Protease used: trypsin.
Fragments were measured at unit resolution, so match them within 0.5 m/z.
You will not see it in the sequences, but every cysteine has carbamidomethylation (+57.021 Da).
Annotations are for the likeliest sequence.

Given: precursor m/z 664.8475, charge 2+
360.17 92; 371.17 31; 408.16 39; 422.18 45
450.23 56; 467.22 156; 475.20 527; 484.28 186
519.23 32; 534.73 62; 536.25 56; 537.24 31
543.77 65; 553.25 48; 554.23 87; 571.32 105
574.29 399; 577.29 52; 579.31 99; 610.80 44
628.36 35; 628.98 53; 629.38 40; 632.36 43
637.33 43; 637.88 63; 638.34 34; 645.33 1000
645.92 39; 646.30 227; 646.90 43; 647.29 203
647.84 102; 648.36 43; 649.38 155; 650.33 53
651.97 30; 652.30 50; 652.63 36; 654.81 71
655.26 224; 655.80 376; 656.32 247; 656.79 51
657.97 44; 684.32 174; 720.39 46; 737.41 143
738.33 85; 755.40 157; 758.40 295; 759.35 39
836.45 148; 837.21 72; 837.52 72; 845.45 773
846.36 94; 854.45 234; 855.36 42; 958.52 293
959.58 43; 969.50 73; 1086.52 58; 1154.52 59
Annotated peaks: 360.17 y3 +NAR, 475.20 y4 +D, 574.29 y5 +V, 645.33 y6 +A, 758.40 y7 +I, 845.45 y8 +S, 958.52 y9 +L, 1086.52 y10 +Q, 543.77 y10^2+, 579.31 y11^2+ +A, 371.17 b4, 484.28 b5 +L, 571.32 b6 +S, 684.32 b7 +I, 755.40 b8 +A, 854.45 b9 +V, 969.50 b10 +D, 1154.52 b12 +NA, 628.36 y6-NH3, 467.22 b5-NH3, 553.25 b6-H2O, 554.23 b6-NH3, 737.41 b8-H2O, 836.45 b9-H2O, 655.80 prec-H2O^2+, 759.35 y7 iso1, 846.36 y8 iso1, 855.36 b9 iso1, 959.58 y9 iso1
Candidate peptides: {"GNAQLSIAVDNAR": 0.99}
PTMs: none
Theoretical neutral mass: 1327.6844 Da
Precursor error: -3.0 ppm
Intensity explained: 69%
Backbone bonds with an ion: 10 of 12
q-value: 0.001